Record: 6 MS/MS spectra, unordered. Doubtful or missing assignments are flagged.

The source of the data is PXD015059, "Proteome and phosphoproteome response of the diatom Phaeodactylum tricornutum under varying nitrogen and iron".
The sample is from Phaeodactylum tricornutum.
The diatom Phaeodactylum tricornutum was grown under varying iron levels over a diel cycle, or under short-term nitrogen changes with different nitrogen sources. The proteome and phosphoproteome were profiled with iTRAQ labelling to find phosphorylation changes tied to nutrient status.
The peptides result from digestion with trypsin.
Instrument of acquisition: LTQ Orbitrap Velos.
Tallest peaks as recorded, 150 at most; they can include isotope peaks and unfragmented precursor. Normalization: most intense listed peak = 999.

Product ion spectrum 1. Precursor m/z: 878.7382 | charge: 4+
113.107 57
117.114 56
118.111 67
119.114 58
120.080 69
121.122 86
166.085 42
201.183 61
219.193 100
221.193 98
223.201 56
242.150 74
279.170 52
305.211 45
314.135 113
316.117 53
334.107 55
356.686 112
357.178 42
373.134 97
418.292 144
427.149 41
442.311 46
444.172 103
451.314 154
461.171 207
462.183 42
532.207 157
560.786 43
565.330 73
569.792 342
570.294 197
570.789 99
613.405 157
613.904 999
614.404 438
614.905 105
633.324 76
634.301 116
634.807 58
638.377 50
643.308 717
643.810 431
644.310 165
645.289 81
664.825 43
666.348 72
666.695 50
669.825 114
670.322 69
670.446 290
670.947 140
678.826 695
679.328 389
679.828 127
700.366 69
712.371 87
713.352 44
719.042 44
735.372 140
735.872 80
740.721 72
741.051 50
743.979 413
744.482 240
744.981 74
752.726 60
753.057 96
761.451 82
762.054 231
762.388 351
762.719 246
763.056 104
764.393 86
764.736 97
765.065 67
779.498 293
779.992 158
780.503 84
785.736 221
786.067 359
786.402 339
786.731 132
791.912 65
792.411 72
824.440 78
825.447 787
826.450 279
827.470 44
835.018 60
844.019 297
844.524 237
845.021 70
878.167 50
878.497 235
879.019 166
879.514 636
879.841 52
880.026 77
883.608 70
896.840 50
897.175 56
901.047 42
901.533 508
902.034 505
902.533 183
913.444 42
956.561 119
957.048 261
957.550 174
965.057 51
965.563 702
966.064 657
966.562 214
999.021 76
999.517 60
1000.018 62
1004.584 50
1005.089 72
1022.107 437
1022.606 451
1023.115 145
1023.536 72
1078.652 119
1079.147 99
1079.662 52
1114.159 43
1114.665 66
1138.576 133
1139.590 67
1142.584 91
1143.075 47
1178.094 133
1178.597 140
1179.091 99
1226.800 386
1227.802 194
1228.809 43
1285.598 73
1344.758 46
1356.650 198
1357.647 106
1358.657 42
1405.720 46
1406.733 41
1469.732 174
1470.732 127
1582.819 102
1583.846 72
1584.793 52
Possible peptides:
1. [iTRAQ8plex]-LM[Dioxidation]MLPTDM[Oxidation]ALIQDEAFLPFVK[iTRAQ8plex]K[iTRAQ8plex] | possible, 45%
2. [iTRAQ8plex]-LMM[Dioxidation]LPTDM[Oxidation]ALIQDEAFLPFVK[iTRAQ8plex]K[iTRAQ8plex] | possible, 45%
The peaks do not settle the modification site.
Source protein: Plant heme peroxidase family profile domain-containing protein (PTTT1_LOCUS8944, A0A8J9S1J7)
Position in protein: 218-239
Peak assignments for the leading candidate: y1 at 451.314, y2 at 883.608, y2²⁺ at 442.311, y5 at 1226.800, y5²⁺ at 613.904, y6²⁺ at 670.446, y7²⁺ at 743.979, y8²⁺ at 779.498, y9²⁺ at 844.019, y10²⁺ at 901.533, y11²⁺ at 965.563, y12²⁺ at 1022.107, y13²⁺ at 1078.652, y14²⁺ at 1114.159, b1 at 418.292, b3 at 712.371, b4 at 825.447, b6 at 1023.536, b7 at 1138.576, b8 at 1285.598, b9 at 1356.650, b10 at 1469.732, b11 at 1582.819, y9-H2O²⁺ at 835.018, y11-H2O²⁺ at 956.561, y11-NH3²⁺ at 957.048, internal-IQ at 242.150, internal-PTD at 314.135, internal-DM[Oxidation]A at 334.107, internal-IQD at 357.178, internal-QDE at 373.134, internal-QDEA at 444.172, internal-PTDM[Oxidation] at 461.171, internal-PTDM[Oxidation]A at 532.207, internal-PTDM[Oxidation]AL at 645.289, whole tag at 305.211, reporter ion at 113.107, reporter ion at 117.114, reporter ion at 118.111, reporter ion at 119.114, reporter ion at 121.122, y5²⁺ M+1 at 614.404, y5²⁺ M+2 at 614.905, y6²⁺ M+1 at 670.947, y7²⁺ M+1 at 744.482, y7²⁺ M+2 at 744.981, b4 M+1 at 826.450, y9²⁺ M+1 at 844.524, y9²⁺ M+2 at 845.021, y10²⁺ M+1 at 902.034, y10²⁺ M+2 at 902.533, y11-NH3²⁺ M+1 at 957.550, y11²⁺ M+1 at 966.064, y11²⁺ M+2 at 966.562, y12²⁺ M+1 at 1022.606, y12²⁺ M+2 at 1023.115, y13²⁺ M+1 at 1079.147, y14²⁺ M+1 at 1114.665, y5 M+1 at 1227.802, y5 M+2 at 1228.809, b9 M+1 at 1357.647, b9 M+2 at 1358.657, b10 M+1 at 1470.732

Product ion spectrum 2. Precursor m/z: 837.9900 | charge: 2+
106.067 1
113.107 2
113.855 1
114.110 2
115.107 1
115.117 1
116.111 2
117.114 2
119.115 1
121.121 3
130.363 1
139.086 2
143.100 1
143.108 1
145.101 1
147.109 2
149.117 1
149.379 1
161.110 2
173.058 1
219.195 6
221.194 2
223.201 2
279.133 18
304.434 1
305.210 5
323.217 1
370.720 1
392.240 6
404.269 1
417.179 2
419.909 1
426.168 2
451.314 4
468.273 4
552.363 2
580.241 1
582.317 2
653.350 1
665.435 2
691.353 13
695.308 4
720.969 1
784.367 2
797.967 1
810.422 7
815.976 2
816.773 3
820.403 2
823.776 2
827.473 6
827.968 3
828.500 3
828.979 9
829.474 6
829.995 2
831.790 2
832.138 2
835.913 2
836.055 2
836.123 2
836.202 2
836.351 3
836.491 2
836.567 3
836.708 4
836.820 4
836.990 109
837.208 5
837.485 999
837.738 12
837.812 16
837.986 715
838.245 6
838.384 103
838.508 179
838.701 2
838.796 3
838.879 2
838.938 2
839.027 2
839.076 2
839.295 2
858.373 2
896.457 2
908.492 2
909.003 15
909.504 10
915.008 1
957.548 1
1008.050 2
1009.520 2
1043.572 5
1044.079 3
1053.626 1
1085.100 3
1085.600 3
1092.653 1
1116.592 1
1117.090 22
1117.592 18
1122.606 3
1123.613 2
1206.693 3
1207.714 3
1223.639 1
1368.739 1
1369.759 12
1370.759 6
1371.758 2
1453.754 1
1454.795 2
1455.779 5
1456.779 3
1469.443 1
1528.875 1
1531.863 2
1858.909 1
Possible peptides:
1. [iTRAQ8plex]-YNANELLTK[iTRAQ8plex] at M+1 | probable, 85%
Modified residues: an iTRAQ 8-plex tag on the N-terminus and an iTRAQ 8-plex tag on K9
Matched intensity: 71%
Backbone bonds with an ion: 6 of 8
Source protein: Prohibitin (PHATRDRAFT_12799, B7G0J8)
Position in protein: 110-118
Order not shown by the fragments: N4-L6
Peak assignments: y1 at 451.314, y2 at 552.363, y7 at 1092.653, y8 at 1206.693, b1 at 468.273, b2 at 582.317, b3 at 653.350, b6 at 1009.520, b7 at 1122.606, b8 at 1223.639, precursor-NH3²⁺ at 828.979, precursor²⁺ at 837.485, whole tag at 305.210, reporter ion at 113.107, reporter ion at 114.110, reporter ion at 115.107, reporter ion at 115.117, reporter ion at 116.111, reporter ion at 117.114, reporter ion at 119.115, reporter ion at 121.121, precursor-NH3²⁺ M+1 at 829.474, precursor²⁺ M+1 at 837.986, b7 M+1 at 1123.613

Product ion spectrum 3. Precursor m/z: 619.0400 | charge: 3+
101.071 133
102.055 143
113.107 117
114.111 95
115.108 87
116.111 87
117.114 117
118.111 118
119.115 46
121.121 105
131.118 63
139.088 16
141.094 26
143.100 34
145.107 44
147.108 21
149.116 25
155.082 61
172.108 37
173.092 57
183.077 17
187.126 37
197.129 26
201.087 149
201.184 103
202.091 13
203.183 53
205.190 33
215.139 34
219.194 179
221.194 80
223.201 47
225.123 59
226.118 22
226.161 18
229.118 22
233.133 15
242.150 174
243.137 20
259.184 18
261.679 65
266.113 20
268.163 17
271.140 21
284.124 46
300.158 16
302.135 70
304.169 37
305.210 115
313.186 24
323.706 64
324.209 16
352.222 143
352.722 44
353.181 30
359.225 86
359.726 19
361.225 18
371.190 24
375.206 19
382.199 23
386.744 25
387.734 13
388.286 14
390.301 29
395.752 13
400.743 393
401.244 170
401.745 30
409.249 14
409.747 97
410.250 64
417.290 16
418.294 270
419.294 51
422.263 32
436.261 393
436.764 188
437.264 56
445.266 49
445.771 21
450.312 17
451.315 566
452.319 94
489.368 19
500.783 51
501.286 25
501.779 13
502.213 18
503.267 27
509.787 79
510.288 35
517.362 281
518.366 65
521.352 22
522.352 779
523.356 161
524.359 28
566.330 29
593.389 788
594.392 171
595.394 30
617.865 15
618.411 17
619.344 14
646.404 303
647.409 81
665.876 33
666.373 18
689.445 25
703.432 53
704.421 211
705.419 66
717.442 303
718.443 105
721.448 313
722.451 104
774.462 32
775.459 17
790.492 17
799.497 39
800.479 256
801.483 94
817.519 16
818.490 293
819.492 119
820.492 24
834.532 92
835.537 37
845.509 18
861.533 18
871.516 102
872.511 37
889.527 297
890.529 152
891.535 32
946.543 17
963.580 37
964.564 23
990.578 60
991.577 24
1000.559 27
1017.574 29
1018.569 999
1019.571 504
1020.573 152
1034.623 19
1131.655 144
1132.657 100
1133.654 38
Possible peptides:
1. [iTRAQ8plex]-LVEATAELQAAK[iTRAQ8plex] at M+3 | confident, 99%
Modified residues: an iTRAQ 8-plex tag on the N-terminus and an iTRAQ 8-plex tag on K12
Matched intensity: 74%
Backbone bonds with an ion: 11 of 11
Source protein: EH domain-containing protein (PTTT1_LOCUS121, A0A8J9RY42)
Position in protein: 543-554
Order not shown by the fragments: none
Peak assignments: y1 at 451.315, y1²⁺ at 226.161, y2 at 522.352, y2²⁺ at 261.679, y3 at 593.389, y4 at 721.448, y4²⁺ at 361.225, y5 at 834.532, y6 at 963.580, b1 at 418.294, b2 at 517.362, b3 at 646.404, b4 at 717.442, b5 at 818.490, b6 at 889.527, b7 at 1018.569, b8 at 1131.655, y4-H2O at 703.432, y4-NH3 at 704.421, y6-NH3 at 946.543, y7-NH3 at 1017.574, b5-H2O at 800.479, b6-H2O at 871.516, b7-H2O at 1000.559, a1 at 390.301, a2 at 489.368, a4 at 689.445, a5 at 790.492, a6 at 861.533, a7 at 990.578, internal-AT-H2O at 155.082, internal-AT at 173.092, internal-EA-H2O at 183.077, internal-EA at 201.087, internal-VE at 229.118, internal-LQ at 242.150, internal-QAA at 271.140, internal-EAT-H2O at 284.124, internal-EAT at 302.135, internal-LQA at 313.186, internal-ELQ-H2O at 353.181, internal-ELQ at 371.190, immonium Q at 101.071, immonium E at 102.055, whole tag at 305.210, reporter ion at 113.107, reporter ion at 114.111, reporter ion at 115.108, reporter ion at 116.111, reporter ion at 117.114, reporter ion at 118.111, reporter ion at 119.115, reporter ion at 121.121, internal-EA M+1 at 202.091, b1 M+1 at 419.294, y1 M+1 at 452.319, b2 M+1 at 518.366, y2 M+1 at 523.356, y2 M+2 at 524.359, y3 M+1 at 594.392, y3 M+2 at 595.394, b3 M+1 at 647.409, y4-NH3 M+1 at 705.419, b4 M+1 at 718.443, y4 M+1 at 722.451, b5-H2O M+1 at 801.483, b5 M+1 at 819.492, b5 M+2 at 820.492, y5 M+1 at 835.537, b6 M+1 at 890.529, b6 M+2 at 891.535, a7 M+1 at 991.577, b7 M+1 at 1019.571, b7 M+2 at 1020.573, b8 M+1 at 1132.657, b8 M+2 at 1133.654

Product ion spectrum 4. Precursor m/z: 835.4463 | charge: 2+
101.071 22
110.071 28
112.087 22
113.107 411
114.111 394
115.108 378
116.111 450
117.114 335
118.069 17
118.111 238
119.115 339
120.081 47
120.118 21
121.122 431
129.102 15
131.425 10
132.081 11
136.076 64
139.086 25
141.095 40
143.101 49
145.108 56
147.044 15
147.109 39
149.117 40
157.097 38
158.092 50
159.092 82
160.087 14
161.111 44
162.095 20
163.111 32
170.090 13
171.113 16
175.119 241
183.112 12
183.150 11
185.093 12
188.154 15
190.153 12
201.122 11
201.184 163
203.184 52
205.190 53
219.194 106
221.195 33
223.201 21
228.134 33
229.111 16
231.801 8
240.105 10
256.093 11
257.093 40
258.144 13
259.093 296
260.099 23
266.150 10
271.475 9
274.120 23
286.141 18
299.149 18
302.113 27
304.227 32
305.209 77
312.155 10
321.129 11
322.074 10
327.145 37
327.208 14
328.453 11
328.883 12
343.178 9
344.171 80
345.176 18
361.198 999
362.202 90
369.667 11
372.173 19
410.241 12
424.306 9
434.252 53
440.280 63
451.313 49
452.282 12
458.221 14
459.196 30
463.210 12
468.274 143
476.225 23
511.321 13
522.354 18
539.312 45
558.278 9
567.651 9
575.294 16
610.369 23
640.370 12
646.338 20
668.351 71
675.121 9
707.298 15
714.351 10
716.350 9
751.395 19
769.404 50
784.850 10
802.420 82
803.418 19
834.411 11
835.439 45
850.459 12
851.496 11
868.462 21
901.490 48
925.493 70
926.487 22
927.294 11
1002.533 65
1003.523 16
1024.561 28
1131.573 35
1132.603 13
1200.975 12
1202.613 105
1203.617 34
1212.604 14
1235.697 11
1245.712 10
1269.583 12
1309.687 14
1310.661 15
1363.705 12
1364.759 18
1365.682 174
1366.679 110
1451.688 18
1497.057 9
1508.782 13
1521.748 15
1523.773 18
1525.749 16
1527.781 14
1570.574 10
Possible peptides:
1. [iTRAQ8plex]-YAQ[Deamidated]TVGVAVDWR | confident, 99%
Modified residues: an iTRAQ 8-plex tag on the N-terminus and deamidation on Q3
Error: +0.1 ppm
Matched intensity: 69%
Backbone bonds with an ion: 11 of 11
Source protein: 60S ribosomal protein L13 (PTTT1_LOCUS20560, A0A8J9X4C2)
Position in protein: 69-80
Order not shown by the fragments: none
Peak assignments: y1 at 175.119, y2 at 361.198, y3 at 476.225, y4 at 575.294, y5 at 646.338, y7 at 802.420, y8 at 901.490, y9 at 1002.533, y10 at 1131.573, y11 at 1202.613, b1 at 468.274, b2 at 539.312, b3 at 668.351, b4 at 769.404, b5 at 868.462, b6 at 925.493, b7 at 1024.561, b10 at 1309.687, y1-NH3 at 158.092, y2-NH3 at 344.171, y3-NH3 at 459.196, b4-H2O at 751.395, b5-H2O at 850.459, a1 at 440.280, a2 at 511.321, internal-VG-CO at 129.102, internal-VG at 157.097, internal-VA at 171.113, internal-TV-H2O at 183.112, internal-TV at 201.122, internal-GVA at 228.134, internal-TVG at 258.144, internal-DW-CO at 274.120, internal-AVD at 286.141, internal-DW at 302.113, immonium R-NH3 at 112.087, immonium Y at 136.076, immonium W at 159.092, reporter ion at 113.107, reporter ion at 114.111, reporter ion at 115.108, reporter ion at 116.111, reporter ion at 117.114, reporter ion at 118.111, reporter ion at 119.115, reporter ion at 120.118, reporter ion at 121.122, y2-NH3 M+1 at 345.176, y2 M+1 at 362.202, y7 M+1 at 803.418, y11 M+1 at 1203.617

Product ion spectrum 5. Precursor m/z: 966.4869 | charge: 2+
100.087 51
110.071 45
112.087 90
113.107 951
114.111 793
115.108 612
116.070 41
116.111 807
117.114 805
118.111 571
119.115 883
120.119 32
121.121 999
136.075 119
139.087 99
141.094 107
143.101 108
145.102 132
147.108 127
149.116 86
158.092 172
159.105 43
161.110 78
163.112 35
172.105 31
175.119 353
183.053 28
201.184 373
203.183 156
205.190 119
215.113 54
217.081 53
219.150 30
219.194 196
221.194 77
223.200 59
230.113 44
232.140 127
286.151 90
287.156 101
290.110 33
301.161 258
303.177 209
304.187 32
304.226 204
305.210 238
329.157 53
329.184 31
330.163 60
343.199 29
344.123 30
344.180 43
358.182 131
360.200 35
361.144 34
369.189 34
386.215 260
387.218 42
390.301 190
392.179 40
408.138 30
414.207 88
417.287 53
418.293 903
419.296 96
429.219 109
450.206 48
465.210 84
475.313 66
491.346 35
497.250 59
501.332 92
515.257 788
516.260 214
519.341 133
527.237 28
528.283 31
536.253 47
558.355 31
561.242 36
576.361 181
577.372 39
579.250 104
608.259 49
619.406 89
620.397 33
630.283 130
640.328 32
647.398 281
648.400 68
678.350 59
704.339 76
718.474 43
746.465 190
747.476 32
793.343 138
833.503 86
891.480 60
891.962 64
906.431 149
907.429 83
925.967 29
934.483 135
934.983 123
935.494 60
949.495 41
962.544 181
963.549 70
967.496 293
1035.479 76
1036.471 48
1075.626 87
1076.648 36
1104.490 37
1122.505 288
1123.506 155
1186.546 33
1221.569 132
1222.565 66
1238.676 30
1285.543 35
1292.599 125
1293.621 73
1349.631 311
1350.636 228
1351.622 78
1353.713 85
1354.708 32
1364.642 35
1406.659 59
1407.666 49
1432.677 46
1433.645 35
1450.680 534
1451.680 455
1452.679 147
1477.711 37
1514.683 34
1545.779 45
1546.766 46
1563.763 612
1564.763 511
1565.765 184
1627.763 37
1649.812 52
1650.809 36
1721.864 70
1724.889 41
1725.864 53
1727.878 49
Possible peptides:
1. [iTRAQ8plex]-LTGAVSQ[Deamidated]LYDEM[Oxidation]AGR | confident, 99%
Modified residues: an iTRAQ 8-plex tag on the N-terminus, deamidation on Q7 and oxidation on M12
Error: -1.1 ppm
Matched intensity: 69%
Backbone bonds with an ion: 14 of 14
Source protein: 60S ribosomal protein L18a (PTTT1_LOCUS14136, A0A8J9T2G5)
Position in protein: 102-116
Order not shown by the fragments: none
Peak assignments: y1 at 175.119, y2 at 232.140, y3 at 303.177, y4 at 450.206, y5 at 579.250, y11 at 1285.543, y14 at 1514.683, b1 at 418.293, b2 at 519.341, b3 at 576.361, b4 at 647.398, b5 at 746.465, b6 at 833.503, b7 at 962.544, b8 at 1075.626, b9 at 1238.676, b10 at 1353.713, y1-NH3 at 158.092, y2-NH3 at 215.113, y3-NH3 at 286.151, y4-CH4SO at 386.215, y5-CH4SO at 515.257, y5-H2O at 561.242, y6-CH4SO at 630.283, y7-CH4SO at 793.343, y8-CH4SO at 906.431, y10-CH4SO at 1122.505, y11-CH4SO at 1221.569, y12-CH4SO at 1292.599, y13-CH4SO at 1349.631, y14-CH4SO at 1450.680, b2-H2O at 501.332, b3-H2O at 558.355, a1 at 390.301, a2 at 491.346, a4 at 619.406, a5 at 718.474, precursor-CH4SO²⁺ at 934.483, internal-TGA at 230.113, internal-SQ[Deamidated]L at 330.163, internal-LYD at 392.179, internal-YDE at 408.138, immonium R-NH3 at 112.087, immonium Y at 136.075, whole tag at 305.210, reporter ion at 113.107, reporter ion at 114.111, reporter ion at 115.108, reporter ion at 116.111, reporter ion at 117.114, reporter ion at 118.111, reporter ion at 119.115, reporter ion at 120.119, reporter ion at 121.121, y4-CH4SO M+1 at 387.218, b1 M+1 at 419.296, y5-CH4SO M+1 at 516.260, b4 M+1 at 648.400, y8-CH4SO M+1 at 907.429, precursor-CH4SO²⁺ M+1 at 934.983, b7 M+1 at 963.549, y10-CH4SO M+1 at 1123.506, y11-CH4SO M+1 at 1222.565, y13-CH4SO M+1 at 1350.636, b10 M+1 at 1354.708, y14-CH4SO M+1 at 1451.680, y14-CH4SO M+2 at 1452.679

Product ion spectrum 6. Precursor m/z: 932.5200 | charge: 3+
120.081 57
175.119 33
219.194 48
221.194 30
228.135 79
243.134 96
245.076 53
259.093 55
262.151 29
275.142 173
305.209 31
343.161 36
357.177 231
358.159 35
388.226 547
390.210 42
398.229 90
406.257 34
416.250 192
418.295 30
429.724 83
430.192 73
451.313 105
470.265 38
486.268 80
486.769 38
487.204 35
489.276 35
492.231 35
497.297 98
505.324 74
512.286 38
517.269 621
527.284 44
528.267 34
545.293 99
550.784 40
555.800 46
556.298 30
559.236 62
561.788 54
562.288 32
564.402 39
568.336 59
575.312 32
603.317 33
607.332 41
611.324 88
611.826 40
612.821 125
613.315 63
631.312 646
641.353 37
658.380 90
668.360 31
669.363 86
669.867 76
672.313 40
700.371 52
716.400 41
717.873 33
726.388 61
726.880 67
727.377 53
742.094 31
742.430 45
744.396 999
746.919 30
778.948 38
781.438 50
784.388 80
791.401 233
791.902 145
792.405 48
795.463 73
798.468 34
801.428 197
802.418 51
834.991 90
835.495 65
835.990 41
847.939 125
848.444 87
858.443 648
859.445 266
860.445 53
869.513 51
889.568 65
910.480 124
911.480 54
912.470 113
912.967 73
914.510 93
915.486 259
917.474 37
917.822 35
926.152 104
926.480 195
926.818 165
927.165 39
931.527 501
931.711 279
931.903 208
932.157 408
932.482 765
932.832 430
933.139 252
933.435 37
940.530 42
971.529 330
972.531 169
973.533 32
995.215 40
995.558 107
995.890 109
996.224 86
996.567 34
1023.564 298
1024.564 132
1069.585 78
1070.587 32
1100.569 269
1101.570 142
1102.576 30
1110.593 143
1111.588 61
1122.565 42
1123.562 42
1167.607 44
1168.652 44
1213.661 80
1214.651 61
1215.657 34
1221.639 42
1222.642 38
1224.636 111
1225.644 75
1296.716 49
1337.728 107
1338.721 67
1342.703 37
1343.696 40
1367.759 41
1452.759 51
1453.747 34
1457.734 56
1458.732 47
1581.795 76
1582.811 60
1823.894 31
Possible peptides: unassigned